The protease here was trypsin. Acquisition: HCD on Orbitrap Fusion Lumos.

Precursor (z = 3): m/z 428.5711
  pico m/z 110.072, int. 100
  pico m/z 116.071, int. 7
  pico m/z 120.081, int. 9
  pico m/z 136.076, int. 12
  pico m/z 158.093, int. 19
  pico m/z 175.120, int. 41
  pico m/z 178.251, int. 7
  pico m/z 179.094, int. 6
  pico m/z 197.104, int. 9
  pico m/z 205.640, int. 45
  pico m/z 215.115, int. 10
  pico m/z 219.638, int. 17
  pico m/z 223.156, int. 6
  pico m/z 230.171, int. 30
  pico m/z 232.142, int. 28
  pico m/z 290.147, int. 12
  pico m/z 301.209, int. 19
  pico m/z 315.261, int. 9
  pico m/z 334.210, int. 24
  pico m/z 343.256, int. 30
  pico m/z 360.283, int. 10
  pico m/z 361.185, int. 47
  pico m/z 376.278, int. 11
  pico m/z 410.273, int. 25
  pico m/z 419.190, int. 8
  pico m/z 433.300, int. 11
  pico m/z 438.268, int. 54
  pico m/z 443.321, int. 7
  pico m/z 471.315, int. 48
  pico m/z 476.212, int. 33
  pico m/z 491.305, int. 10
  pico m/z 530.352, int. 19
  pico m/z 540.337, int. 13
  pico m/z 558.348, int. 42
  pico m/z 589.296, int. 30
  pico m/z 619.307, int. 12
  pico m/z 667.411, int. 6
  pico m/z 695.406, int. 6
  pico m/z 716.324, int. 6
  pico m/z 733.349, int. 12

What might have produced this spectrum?
#1 [+229.1629]-LQSHIDQ[+0.9840]GR [confident]

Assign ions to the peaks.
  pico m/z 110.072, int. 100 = immonium H
  pico m/z 116.071, int. 7 = none
  pico m/z 120.081, int. 9 = none
  pico m/z 136.076, int. 12 = none
  pico m/z 158.093, int. 19 = y1-NH3
  pico m/z 175.120, int. 41 = y1
  pico m/z 178.251, int. 7 = none
  pico m/z 179.094, int. 6 = none
  pico m/z 197.104, int. 9 = none
  pico m/z 205.640, int. 45 = none
  pico m/z 215.115, int. 10 = y2-NH3
  pico m/z 219.638, int. 17 = none
  pico m/z 223.156, int. 6 = none
  pico m/z 230.171, int. 30 = cleaved tag
  pico m/z 232.142, int. 28 = y2
  pico m/z 290.147, int. 12 = none
  pico m/z 301.209, int. 19 = none
  pico m/z 315.261, int. 9 = a1
  pico m/z 334.210, int. 24 = none
  pico m/z 343.256, int. 30 = b1
  pico m/z 360.283, int. 10 = none
  pico m/z 361.185, int. 47 = y3
  pico m/z 376.278, int. 11 = none
  pico m/z 410.273, int. 25 = none
  pico m/z 419.190, int. 8 = none
  pico m/z 433.300, int. 11 = none
  pico m/z 438.268, int. 54 = none
  pico m/z 443.321, int. 7 = a2
  pico m/z 471.315, int. 48 = b2
  pico m/z 476.212, int. 33 = y4
  pico m/z 491.305, int. 10 = none
  pico m/z 530.352, int. 19 = a3
  pico m/z 540.337, int. 13 = b3-H2O
  pico m/z 558.348, int. 42 = b3
  pico m/z 589.296, int. 30 = y5
  pico m/z 619.307, int. 12 = none
  pico m/z 667.411, int. 6 = a4
  pico m/z 695.406, int. 6 = b4
  pico m/z 716.324, int. 6 = none
  pico m/z 733.349, int. 12 = none

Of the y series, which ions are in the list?
y1, y2, y3, y4 and y5.